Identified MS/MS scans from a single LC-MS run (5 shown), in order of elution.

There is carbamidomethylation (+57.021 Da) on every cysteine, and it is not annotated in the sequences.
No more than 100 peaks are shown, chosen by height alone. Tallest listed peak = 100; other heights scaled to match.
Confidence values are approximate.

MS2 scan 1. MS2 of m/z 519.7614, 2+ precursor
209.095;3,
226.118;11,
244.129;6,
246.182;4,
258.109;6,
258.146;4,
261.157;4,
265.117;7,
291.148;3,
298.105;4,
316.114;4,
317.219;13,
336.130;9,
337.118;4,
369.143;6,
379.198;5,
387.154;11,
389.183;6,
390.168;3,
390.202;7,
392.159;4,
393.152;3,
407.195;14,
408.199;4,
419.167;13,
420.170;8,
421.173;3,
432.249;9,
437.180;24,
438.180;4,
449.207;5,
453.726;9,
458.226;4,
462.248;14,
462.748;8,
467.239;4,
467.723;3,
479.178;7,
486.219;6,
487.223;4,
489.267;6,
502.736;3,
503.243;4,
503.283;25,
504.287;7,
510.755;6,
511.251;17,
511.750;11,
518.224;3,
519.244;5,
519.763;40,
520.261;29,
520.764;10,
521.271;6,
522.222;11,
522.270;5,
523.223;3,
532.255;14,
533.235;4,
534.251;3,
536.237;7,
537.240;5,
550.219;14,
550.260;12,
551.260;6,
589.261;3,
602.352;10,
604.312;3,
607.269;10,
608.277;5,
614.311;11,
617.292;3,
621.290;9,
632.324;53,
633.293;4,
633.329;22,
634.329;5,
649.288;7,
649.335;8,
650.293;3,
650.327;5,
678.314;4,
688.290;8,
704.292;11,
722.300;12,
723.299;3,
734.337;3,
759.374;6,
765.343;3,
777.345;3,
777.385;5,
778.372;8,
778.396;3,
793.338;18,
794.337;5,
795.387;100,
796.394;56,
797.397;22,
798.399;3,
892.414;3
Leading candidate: DKYEADAVK, very high, 99%
Modifications: none
Elemental formula: C45H71N11O17
Calculated monoisotopic mass: 1037.5029 Da
Neutral mass: 1037.508 Da
What each peak is:
226.118  b2-H2O
244.129  b2
246.182  y2
258.109  internal ADA
298.105  internal EAD-H2O
316.114  internal EAD
317.219  y3
379.198  a3
387.154  internal EADA
389.183  b3-H2O
390.168  b3-NH3
407.195  b3
408.199  b3 13C
432.249  y4
453.726  y8-NH3 2+
462.248  y8 2+
462.748  y8 2+ 13C
479.178  internal YEAD
503.283  y5
504.287  y5 13C
510.755  prec-H2O 2+
511.251  prec-NH3 2+
511.750  prec-NH3 2+ 13C
519.763  prec 2+
520.261  prec 2+ 13C
520.764  prec 2+ 13C2
536.237  b4
537.240  b4 13C
589.261  b5-H2O
607.269  b5
608.277  b5 13C
614.311  y6-H2O
632.324  y6
633.329  y6 13C
634.329  y6 13C2
704.292  b6-H2O
722.300  b6
723.299  b6 13C
765.343  a7
777.385  y7-H2O
778.372  y7-NH3
778.396  y7-H2O 13C
793.338  b7
794.337  b7 13C
795.387  y7
796.394  y7 13C
797.397  y7 13C2
798.399  y7 13C3
892.414  b8

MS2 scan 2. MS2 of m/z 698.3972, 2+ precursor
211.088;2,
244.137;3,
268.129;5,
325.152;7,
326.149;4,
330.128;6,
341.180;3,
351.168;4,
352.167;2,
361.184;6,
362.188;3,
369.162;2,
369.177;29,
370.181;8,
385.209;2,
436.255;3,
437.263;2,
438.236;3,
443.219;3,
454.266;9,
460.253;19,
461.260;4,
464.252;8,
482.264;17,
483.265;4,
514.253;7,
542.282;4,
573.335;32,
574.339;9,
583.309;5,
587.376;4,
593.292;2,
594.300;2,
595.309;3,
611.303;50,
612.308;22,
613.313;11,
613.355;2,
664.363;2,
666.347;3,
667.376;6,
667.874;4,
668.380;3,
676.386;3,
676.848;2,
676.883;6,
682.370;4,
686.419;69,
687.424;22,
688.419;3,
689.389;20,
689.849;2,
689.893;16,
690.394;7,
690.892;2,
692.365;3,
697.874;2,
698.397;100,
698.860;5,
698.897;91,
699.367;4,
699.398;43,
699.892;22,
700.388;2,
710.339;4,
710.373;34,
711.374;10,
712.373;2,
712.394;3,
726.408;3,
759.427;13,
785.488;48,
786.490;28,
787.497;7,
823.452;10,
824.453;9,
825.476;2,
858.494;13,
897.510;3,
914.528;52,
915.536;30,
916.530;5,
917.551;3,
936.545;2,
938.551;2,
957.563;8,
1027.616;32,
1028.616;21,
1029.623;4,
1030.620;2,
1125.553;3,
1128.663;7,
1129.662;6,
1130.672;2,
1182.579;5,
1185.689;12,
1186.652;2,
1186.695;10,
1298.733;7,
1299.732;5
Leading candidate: [Acetyl]-PAGTLEVIIVEGR, very high, 99%
Modifications: acetylation on the N-terminus
Elemental formula: C62H106N16O20
Calculated monoisotopic mass: 1394.7769 Da
Neutral mass: 1394.780 Da
What each peak is:
268.129  b3
341.180  a4
351.168  b4-H2O
361.184  y3
362.188  y3 13C
369.177  b4
370.181  b4 13C
454.266  a5
460.253  y4
461.260  y4 13C
464.252  b5-H2O
482.264  b5
483.265  b5 13C
573.335  y5
574.339  y5 13C
583.309  a6
593.292  b6-H2O
611.303  b6
612.308  b6 13C
613.313  b6 13C2
686.419  y6
687.424  y6 13C
689.389  prec-H2O 2+
689.893  prec-H2O 2+ 13C
690.394  prec-H2O 2+ 13C2
690.892  prec-H2O 2+ 13C3
692.365  b7-H2O
698.397  prec 2+
698.897  prec 2+ 13C
699.398  prec 2+ 13C2
710.373  b7
711.374  b7 13C
712.373  b7 13C2
785.488  y7
786.490  y7 13C
787.497  y7 13C2
823.452  b8
824.453  b8 13C
897.510  y8-NH3
914.528  y8
915.536  y8 13C
936.545  b9
1027.616  y9
1028.616  y9 13C
1029.623  y9 13C2
1030.620  y9 13C3
1128.663  y10
1129.662  y10 13C
1130.672  y10 13C2
1185.689  y11
1186.695  y11 13C

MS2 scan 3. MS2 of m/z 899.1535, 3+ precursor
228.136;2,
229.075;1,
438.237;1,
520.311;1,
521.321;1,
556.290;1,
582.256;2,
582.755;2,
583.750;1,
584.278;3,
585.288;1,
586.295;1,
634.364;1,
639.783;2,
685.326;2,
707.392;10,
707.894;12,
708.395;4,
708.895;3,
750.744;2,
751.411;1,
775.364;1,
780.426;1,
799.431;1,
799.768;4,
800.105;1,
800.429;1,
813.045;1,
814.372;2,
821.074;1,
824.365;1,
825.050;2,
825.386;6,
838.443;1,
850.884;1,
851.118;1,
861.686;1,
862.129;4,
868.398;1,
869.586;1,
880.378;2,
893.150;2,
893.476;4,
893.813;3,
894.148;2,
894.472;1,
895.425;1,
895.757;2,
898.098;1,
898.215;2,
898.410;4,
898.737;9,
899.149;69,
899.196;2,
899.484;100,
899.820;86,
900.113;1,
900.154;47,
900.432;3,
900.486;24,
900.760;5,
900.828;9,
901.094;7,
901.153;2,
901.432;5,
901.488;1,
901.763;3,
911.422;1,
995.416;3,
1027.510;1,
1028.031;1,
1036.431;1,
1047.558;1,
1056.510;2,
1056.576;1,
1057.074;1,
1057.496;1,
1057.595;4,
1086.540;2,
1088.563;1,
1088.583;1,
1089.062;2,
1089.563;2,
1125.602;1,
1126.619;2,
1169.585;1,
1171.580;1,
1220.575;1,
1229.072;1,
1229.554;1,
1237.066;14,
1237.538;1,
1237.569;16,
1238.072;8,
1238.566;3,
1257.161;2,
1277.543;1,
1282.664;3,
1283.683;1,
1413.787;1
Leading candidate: LADFHTELELLPPKDIQTNPYIK, high, 90%
Modifications: none
Elemental formula: C125H195N29O37
Calculated monoisotopic mass: 2694.4269 Da
Neutral mass: 2694.439 Da
What each peak is:
438.237  internal PPKD
520.311  y4
556.290  a5
584.278  b5
634.364  y5
685.326  b6
707.392  y12 2+
707.894  y12 2+ 13C
708.395  y12 2+ 13C2
708.895  y12 2+ 13C3
799.431  y20 3+
814.372  b7
893.150  prec-H2O 3+
899.149  prec 3+
899.484  prec 3+ 13C
899.820  prec 3+ 13C2
900.154  prec 3+ 13C3
1047.558  y18-H2O 2+
1056.510  b9
1056.576  y18 2+
1057.074  y18 2+ 13C
1088.563  b19 2+
1089.062  b19 2+ 13C
1089.563  b19 2+ 13C2
1169.585  b10
1282.664  b11
1413.787  y12

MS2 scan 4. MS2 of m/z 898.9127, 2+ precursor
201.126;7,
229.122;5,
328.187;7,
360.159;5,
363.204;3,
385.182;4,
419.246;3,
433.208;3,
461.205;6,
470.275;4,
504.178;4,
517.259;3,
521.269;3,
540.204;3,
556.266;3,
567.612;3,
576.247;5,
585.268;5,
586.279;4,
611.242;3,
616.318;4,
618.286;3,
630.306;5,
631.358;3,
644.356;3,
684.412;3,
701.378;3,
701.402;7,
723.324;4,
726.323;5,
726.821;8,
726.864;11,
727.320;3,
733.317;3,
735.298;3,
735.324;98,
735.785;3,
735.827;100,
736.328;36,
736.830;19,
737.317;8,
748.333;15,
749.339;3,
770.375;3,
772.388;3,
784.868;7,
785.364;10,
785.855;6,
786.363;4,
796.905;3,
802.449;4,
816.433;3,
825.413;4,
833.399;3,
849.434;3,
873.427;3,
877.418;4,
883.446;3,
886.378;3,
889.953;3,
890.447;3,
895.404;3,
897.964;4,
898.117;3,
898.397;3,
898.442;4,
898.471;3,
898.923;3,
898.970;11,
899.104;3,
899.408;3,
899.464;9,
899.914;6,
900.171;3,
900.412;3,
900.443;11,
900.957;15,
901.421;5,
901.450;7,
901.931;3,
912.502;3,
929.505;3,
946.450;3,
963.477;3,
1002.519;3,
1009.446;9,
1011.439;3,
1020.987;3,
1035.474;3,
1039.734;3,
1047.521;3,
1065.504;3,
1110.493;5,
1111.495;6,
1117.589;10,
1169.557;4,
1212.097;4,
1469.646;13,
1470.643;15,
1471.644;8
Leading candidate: DLVPDFTNFYM[Oxidation]QYK, very high, 99%
Modifications: oxidation on M11
Elemental formula: C84H117N17O25S
Calculated monoisotopic mass: 1795.8127 Da
Neutral mass: 1795.811 Da
What each peak is:
201.126  a2
229.122  b2
328.187  b3
360.159  internal PDF
461.205  internal PDFT
521.269  y4-CH4SO
585.268  y4
726.323  y11-H2O 2+
726.821  y11-H2O 2+ 13C
727.320  y11-H2O 2+ 13C2
735.324  y11 2+
735.827  y11 2+ 13C
736.328  y11 2+ 13C2
736.830  y11 2+ 13C3
748.333  y5
749.339  y5 13C
770.375  b7-H2O
784.868  y12 2+
785.364  y12 2+ 13C
895.404  y6
1009.446  y7
1110.493  y8
1111.495  y8 13C
1469.646  y11
1470.643  y11 13C
1471.644  y11 13C2

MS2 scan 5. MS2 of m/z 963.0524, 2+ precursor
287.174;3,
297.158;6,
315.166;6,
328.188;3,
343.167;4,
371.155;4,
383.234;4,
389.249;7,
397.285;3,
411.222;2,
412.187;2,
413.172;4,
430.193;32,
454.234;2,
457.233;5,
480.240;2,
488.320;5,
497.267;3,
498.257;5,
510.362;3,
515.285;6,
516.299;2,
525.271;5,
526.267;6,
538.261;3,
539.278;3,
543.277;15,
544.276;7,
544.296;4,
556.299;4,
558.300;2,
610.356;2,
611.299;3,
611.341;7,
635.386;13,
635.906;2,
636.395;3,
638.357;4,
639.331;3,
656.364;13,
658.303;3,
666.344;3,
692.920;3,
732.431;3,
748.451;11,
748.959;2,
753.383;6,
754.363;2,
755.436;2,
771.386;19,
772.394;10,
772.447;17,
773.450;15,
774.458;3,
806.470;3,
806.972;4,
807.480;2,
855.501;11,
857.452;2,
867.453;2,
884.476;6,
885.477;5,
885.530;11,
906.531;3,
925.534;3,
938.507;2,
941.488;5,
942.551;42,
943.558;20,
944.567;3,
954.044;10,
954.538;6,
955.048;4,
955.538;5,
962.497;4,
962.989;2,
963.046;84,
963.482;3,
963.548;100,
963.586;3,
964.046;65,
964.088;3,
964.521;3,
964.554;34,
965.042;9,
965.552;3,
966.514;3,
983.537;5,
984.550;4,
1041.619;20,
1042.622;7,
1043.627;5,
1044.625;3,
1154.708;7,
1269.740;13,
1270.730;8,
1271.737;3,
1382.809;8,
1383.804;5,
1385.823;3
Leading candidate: NTVDILDLVGLHFVITR, very high, 99%
Modifications: none
Elemental formula: C88H145N23O25
Calculated monoisotopic mass: 1924.0782 Da
Neutral mass: 1924.090 Da
What each peak is:
287.174  a3
297.158  b3-H2O
315.166  b3
328.188  internal VDI
389.249  y3
412.187  b4-H2O
413.172  b4-NH3
430.193  b4
488.320  y4
515.285  a5
525.271  b5-H2O
543.277  b5
544.276  b5 13C
635.386  y5
636.395  y5 13C
638.357  b6-H2O
639.331  b6-NH3
656.364  b6
748.451  y13 2+
748.959  y13 2+ 13C
753.383  b7-H2O
754.363  b7-NH3
771.386  b7
772.394  b7 13C
772.447  y6
773.450  y6 13C
774.458  y6 13C2
855.501  y15 2+
867.453  b8-NH3
884.476  b8
885.477  b8 13C
885.530  y7
925.534  y8-NH3
942.551  y8
943.558  y8 13C
944.567  y8 13C2
954.044  prec-H2O 2+
954.538  prec-H2O 2+ 13C
955.048  prec-H2O 2+ 13C2
963.046  prec 2+
963.548  prec 2+ 13C
964.046  prec 2+ 13C2
964.554  prec 2+ 13C3
966.514  b9-NH3
983.537  b9
1041.619  y9
1042.622  y9 13C
1043.627  y9 13C2
1044.625  y9 13C3
1154.708  y10
1269.740  y11
1382.809  y12
1383.804  y12 13C

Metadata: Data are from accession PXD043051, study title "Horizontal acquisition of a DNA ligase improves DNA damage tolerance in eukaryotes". The sample derives from Adineta vaga. Conditions of this sample: material: whole animal soluble protein extract. Digestion protease: trypsin. MS instrument: timsTOF Pro.